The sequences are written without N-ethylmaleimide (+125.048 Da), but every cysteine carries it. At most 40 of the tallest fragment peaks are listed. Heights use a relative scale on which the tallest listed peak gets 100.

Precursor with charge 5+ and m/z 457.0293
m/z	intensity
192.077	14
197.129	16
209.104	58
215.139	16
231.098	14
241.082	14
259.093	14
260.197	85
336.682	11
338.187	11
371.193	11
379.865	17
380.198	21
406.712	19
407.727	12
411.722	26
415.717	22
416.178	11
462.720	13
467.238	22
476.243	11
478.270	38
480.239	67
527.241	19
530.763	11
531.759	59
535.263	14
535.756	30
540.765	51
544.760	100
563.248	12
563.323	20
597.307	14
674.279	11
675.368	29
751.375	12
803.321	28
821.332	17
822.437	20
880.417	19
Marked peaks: 260.197 [y2 +LK] | 675.368 [y6] | 338.187 [y6 2+] | 822.437 [y7 +F] | 411.722 [y7 2+] | 476.243 [y8 2+ +E] | 540.765 [y9 2+ +E] | 597.307 [y10 2+ +I] | 209.104 [b2 +AH] | 336.682 [b7 2+] | 380.198 [b8 2+ +S] | 415.717 [b9 2+ +A] | 480.239 [b10 2+ +E] | 544.760 [b11 2+ +E] | 467.238 [y8-H2O 2+] | 531.759 [y9-H2O 2+] | 371.193 [b8-H2O 2+] | 406.712 [b9-H2O 2+] | 535.756 [b11-H2O 2+] | 231.098 [internal-EE-CO] | 241.082 [internal-EE-H2O] | 259.093 [internal-EE] | 416.178 [internal-GKDD]
Proposed peptide: AHGIGVHSAEEIEEFGKDDLK [near certain, 99%]
Modifications: none; Theoretical neutral mass: 2280.1022 Da; Explained intensity: 71%; Neutral mass: 2280.110 Da; Stretches of unproven order: A1-H2, G3-H7, G16-D19, L20-K21

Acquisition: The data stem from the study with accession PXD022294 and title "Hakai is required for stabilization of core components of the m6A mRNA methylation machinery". Sample source (organism): Drosophila melanogaster. The sample: strain: S2R+; material: cells; silac mix: Hakai knockdown (heavy) vs lacZ control knockdown (light), forward. The peptides result from digestion with trypsin. Instrument: Q Exactive Plus, HCD.